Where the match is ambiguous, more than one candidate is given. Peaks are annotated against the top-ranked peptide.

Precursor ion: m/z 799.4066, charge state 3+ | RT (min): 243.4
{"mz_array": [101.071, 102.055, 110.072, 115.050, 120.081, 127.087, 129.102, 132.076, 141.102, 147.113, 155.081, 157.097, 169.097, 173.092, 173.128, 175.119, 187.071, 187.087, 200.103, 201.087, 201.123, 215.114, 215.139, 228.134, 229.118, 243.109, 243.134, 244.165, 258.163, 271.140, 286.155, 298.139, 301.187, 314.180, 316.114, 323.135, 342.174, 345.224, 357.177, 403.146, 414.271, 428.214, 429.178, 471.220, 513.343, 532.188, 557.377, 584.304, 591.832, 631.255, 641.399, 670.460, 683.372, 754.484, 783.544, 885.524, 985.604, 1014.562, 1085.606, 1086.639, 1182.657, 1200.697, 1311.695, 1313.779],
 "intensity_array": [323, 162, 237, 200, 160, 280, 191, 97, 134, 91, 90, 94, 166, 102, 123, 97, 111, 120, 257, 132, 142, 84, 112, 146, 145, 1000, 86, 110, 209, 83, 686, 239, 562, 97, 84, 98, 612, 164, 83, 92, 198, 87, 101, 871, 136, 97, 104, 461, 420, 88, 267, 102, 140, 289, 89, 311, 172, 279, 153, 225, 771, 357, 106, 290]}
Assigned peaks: y1 +K 147.113 | y2 +P 244.165 | y3 +G 301.187 | y4 +L 414.271 | y5 +V 513.343 | y6 +Q 641.399 | y7 +I 754.484 | y8 +M 885.524 | y9 +E 1014.562 | y10 +A 1085.606 | y11 +P 1182.657 | y11(2+) 591.832 | y12 +E 1311.695 | b1 +[Carbamyl]-A 115.050 | b2 +Q 243.109 | b3 +V 342.174 | b4 +E 471.220 | b5 +I 584.304 | b6 +V 683.372 | y1-18 129.102 | a2 215.114 | a3 314.180 | internal-GP-28 127.087 | internal-PA-28 141.102 | internal-GP 155.081 | internal-PA 169.097 | internal-AE-28 173.092 | internal-VT-28 173.128 | internal-GE 187.071 | internal-AE 201.087 | internal-VT 201.123 | internal-EI-28 215.139 | internal-QV 228.134 | internal-VE 229.118 | internal-EI 243.134 | internal-EPA 298.139 | internal-GEE 316.114 | internal-QVE 357.177 | internal-TDGE 403.146 | internal-PAEM 429.178 | immonium Q 101.071 | immonium E 102.055
First choice: [Carbamyl]-AQVEIVTDGEEPAEMIQVLGPK
Est. probability: 99%
Monoisotopic mass: 2395.1941 Da
Precursor error: +1.6 ppm
Share of listed intensity explained: 72%
Bond coverage: 18 of 21
Protein match: Macrophage-capping protein (CAPG, P40121)
Residues: 206-227
Taxon: Homo sapiens
Precursor neutral mass: 2395.198 Da
Residues the ladder does not order: T7-E10

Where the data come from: The sample material stems from Homo sapiens. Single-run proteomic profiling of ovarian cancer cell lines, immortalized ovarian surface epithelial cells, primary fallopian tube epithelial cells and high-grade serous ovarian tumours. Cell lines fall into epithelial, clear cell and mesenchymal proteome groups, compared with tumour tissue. Conditions of this sample: material: cell line; strain: SNU119. The peptides come from proteins digested with trypsin. Frag. method: HCD.